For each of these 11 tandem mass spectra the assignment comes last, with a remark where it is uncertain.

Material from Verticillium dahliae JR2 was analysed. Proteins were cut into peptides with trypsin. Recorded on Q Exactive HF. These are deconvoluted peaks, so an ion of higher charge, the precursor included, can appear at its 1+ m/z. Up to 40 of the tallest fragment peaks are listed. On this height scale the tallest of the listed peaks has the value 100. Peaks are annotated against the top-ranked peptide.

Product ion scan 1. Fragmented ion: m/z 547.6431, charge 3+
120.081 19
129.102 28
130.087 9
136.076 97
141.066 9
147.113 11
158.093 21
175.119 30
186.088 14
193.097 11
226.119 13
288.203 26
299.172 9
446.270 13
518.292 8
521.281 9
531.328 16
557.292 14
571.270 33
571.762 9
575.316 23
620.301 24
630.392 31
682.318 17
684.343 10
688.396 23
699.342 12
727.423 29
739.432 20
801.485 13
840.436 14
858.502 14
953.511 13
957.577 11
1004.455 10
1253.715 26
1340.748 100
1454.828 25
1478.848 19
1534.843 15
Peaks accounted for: 136.08 Imm-Y; 129.10 y1-H2O; 688.40 y5; 575.32 y4; 739.43 y13++; 858.50 y7; 840.44 b8; 446.27 y3; 953.51 b9; 801.49 y6; 957.58 y8; 147.11 y1; 193.10 a2; 684.34 b6; 130.09 y1-NH3
Candidate: YGLNHVVGLIENK(cam)K [70%]
Neutral mass: 1639.907 Da

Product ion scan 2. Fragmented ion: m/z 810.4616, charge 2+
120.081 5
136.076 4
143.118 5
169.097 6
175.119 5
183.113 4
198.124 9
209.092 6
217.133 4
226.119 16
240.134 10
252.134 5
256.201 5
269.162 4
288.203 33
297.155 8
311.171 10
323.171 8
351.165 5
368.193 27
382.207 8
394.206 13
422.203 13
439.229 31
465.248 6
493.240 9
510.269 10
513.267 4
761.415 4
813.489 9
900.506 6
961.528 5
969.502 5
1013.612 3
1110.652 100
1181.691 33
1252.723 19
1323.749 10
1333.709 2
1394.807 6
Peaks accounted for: 1110.65 y10; 288.20 y2; 1181.69 y11; 439.23 b5; 368.19 b4; 1252.72 y12; 226.12 b2; 311.17 int PAAA; 240.13 int PAA; 510.27 b6; 1323.75 y13; 198.12 a2; 813.49 y7; 297.16 b3; 382.21 int PAAAA; 1394.81 y14; 169.10 int PA; 900.51 y8; 175.12 y1; 269.16 a3; 1013.61 y9
Candidate: (cam)-APAAAAPLSPSLIDLR [45%]
Neutral mass: 1618.909 Da

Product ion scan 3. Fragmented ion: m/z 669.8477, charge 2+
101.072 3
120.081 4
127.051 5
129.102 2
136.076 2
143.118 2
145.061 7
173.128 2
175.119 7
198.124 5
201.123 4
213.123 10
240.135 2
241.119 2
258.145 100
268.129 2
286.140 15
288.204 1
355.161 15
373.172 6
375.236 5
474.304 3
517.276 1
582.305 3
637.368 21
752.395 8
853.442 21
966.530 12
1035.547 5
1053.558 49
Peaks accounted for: 258.15 a2; 1053.56 y9; 637.37 y5; 853.44 y7; 355.16 b3-H2O; 286.14 b2; 966.53 y8; 752.40 y6; 175.12 y1; 145.06 a1; 373.17 b3; 375.24 y3; 1035.55 y9-H2O; 201.12 int IS; 474.30 y4; 268.13 b2-H2O; 136.08 Imm-Y; 173.13 int IS-CO; 288.20 y2
Candidate: (cam)-DISLTDYVSLR [45%]; or D(cam)ISLTDYVSLR [20%]
Neutral mass: 1337.681 Da

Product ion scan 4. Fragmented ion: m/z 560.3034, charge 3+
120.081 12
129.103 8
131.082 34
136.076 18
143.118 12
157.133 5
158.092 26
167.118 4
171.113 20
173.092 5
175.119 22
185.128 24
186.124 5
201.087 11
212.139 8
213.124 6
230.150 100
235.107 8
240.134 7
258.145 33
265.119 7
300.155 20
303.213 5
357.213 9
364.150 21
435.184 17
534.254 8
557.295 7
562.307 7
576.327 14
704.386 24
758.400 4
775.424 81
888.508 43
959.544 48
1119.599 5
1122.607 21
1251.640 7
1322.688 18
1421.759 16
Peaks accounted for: 230.15 a2; 775.42 y6; 959.54 y8; 888.51 y7; 131.08 a1; 258.15 b2; 158.09 y1-NH3; 704.39 y5; 185.13 int AI; 175.12 y1; 364.15 int AEY; 1122.61 y9; 171.11 int VA; 300.16 int VAE; 1322.69 y11; 136.08 Imm-Y; 435.18 int AEYA; 1421.76 y12; 576.33 y4; 143.12 int VA-CO; 201.09 int AE; 357.21 b3; 235.11 int YA; 1251.64 y10; 240.13 b2-H2O; 557.30 b5; 173.09 int AE-CO; 303.21 y2; 157.13 int AI-CO; 758.40 y6-NH3
Candidate: (cam)-TVVAEYAIAQC(cam)LKR [70%]
Neutral mass: 1677.888 Da

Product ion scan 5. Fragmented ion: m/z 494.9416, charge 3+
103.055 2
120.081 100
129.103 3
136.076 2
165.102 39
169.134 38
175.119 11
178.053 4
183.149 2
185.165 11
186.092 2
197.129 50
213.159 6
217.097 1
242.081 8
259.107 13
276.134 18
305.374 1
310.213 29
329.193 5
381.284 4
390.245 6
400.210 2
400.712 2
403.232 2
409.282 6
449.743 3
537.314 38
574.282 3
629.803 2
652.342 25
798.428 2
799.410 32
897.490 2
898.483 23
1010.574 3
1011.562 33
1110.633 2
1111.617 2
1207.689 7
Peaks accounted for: 120.08 Imm-F; 197.13 int PV; 537.31 y4; 169.13 int PV-CO; 1011.56 y8; 799.41 y6; 310.21 int PVI; 652.34 y5; 898.48 y7; 276.13 b2; 259.11 b2-NH3; 185.17 int VI-CO; 175.12 y1; 1207.69 y10; 213.16 int VI; 409.28 int PVIV; 390.25 y3; 449.74 y7++; 403.23 y10+++; 400.71 y6++ iso1; 1110.63 y9; 400.21 y6++
Candidate: FQPVIVFN(deam)FSKR [99%]
Modifications: deamidation on N8
Explained intensity: 84%
Neutral mass: 1481.803 Da

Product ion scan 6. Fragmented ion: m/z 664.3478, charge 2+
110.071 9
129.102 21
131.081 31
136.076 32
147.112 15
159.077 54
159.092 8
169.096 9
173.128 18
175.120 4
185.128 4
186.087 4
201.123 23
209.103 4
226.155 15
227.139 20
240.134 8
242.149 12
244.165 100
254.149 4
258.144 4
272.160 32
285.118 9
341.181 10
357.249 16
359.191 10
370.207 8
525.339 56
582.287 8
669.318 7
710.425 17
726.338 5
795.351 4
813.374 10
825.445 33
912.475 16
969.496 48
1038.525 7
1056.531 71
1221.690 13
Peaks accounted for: 244.17 y2; 1056.53 y11; 525.34 y5; 159.08 b2; 969.50 y10; 825.45 y8; 272.16 b3; 131.08 a2; 201.12 int LS; 129.10 y1-H2O; 227.14 y2-NH3; 173.13 int LS-CO; 710.43 y7; 357.25 y3; 912.48 y9; 147.11 y1; 226.16 y2-H2O; 359.19 b4; 341.18 b4-H2O; 169.10 int PA; 240.13 int LSG-H2O; 1038.53 y11-H2O; 186.09 int GQ; 185.13 int AL; 254.15 b3-H2O; 258.14 int LSG
Candidate: SALSGSN(deam)GQPALPK [99%]
Modifications: deamidation on N7
Explained intensity: 83%
Neutral mass: 1326.681 Da

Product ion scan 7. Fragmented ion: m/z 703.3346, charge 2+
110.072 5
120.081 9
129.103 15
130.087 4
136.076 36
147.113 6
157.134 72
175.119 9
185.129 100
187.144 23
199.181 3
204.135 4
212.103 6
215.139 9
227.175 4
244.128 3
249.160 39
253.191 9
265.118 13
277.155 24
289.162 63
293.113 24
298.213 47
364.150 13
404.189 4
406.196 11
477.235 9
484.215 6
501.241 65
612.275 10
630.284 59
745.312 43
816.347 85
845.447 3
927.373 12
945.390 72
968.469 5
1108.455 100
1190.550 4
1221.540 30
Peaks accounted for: 185.13 b2; 1108.46 y10; 816.35 y8; 157.13 a2; 945.39 y9; 501.24 y5; 289.16 y3; 630.28 y6; 298.21 b3; 745.31 y7; 249.16 int IY-CO; 136.08 Imm-Y; 1221.54 y11; 277.16 int IY; 293.11 int YE; 364.15 y7-H2O++; 265.12 int YE-CO; 927.37 y9-H2O; 406.20 int IYE; 612.28 y6-H2O; 175.12 y1; 477.24 int IYEA; 484.22 y5-NH3; 404.19 y4; 227.18 int II; 199.18 int II-CO
Candidate: AIIYEADEPDGGR [99%]
Modifications: none
Explained intensity: 90%
Neutral mass: 1404.655 Da
Termini: one end was not made by the enzyme

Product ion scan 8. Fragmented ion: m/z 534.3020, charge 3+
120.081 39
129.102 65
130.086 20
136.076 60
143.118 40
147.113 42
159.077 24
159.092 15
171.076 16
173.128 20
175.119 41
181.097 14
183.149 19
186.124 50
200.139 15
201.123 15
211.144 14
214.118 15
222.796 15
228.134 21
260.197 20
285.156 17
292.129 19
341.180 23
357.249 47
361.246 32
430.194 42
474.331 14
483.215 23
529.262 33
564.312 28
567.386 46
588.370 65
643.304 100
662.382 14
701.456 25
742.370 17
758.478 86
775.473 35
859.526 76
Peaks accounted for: 643.30 b6; 758.48 y7; 859.53 y8; 588.37 y5; 129.10 y1-H2O; 186.12 a2; 430.19 int KDDA; 147.11 y1; 361.25 y3; 564.31 y11-NH3++; 701.46 y6; 159.08 int TG; 228.13 int IN; 173.13 int VT-CO; 260.20 y2; 130.09 y1-NH3; 285.16 int GIN; 742.37 b7; 200.14 int IN-CO; 214.12 b2; 201.12 int VT; 474.33 y4
Candidate: NVKDDAVTGINLTLK [99%]
Modifications: none
Explained intensity: 61%
Neutral mass: 1599.884 Da
Termini: one end was not made by the enzyme

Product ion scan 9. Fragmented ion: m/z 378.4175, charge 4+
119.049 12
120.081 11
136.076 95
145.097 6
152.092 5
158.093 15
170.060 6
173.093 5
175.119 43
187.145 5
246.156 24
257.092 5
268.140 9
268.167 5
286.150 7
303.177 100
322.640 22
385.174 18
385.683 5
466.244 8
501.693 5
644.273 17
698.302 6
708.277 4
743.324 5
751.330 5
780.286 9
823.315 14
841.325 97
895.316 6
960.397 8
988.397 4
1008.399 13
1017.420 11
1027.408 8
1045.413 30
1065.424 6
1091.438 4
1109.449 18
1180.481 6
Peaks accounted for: 303.18 y3; 841.33 b8; 136.08 Imm-Y; 175.12 y1; 1045.41 b10; 246.16 y2; 158.09 y1-NH3; 823.32 y7; 120.08 Imm-F; 1017.42 a10; 466.24 y4; 960.40 a9; 1027.41 b10-H2O; 286.15 y3-NH3; 145.10 a2; 173.09 b2; 152.09 y3++; 268.17 b3-H2O; 988.40 b9
Candidate: ATLDISSDFGYGAR, carrying a calcium ion in place of two protons (+37.947 Da) at an undetermined site [90%]
Neutral mass: 1509.641 Da

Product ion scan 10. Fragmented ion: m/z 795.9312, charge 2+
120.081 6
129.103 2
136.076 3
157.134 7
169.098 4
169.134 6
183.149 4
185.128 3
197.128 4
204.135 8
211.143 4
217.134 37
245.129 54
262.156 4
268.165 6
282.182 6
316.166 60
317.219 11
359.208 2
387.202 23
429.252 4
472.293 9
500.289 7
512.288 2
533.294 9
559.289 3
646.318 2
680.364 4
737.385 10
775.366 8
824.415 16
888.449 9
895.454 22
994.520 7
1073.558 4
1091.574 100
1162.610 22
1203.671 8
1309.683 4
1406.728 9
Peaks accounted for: nothing assigned
Candidate: not identified
Neutral mass: 1589.848 Da

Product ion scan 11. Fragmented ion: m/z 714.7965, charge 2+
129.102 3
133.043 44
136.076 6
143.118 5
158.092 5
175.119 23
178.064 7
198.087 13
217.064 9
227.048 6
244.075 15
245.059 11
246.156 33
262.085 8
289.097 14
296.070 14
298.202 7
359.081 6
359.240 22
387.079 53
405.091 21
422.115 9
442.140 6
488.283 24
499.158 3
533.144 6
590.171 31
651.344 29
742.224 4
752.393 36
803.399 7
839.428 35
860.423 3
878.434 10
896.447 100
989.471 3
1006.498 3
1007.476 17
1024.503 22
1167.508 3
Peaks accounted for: 896.45 y8; 133.04 a1; 752.39 y6; 839.43 y7; 246.16 y2; 590.17 b5; 651.34 y5; 488.28 y4; 175.12 y1; 359.24 y3; 1007.48 y9; 244.08 b2-H2O; 878.43 y8-H2O; 422.12 b3; 262.09 b2; 136.08 Imm-Y; 533.14 b4; 158.09 y1-NH3; 1167.51 y10; 989.47 y9-H2O
Candidate: C(cam)TC(cam)Q(-nh3)GSTYEIAR [50%]
Neutral mass: 1427.578 Da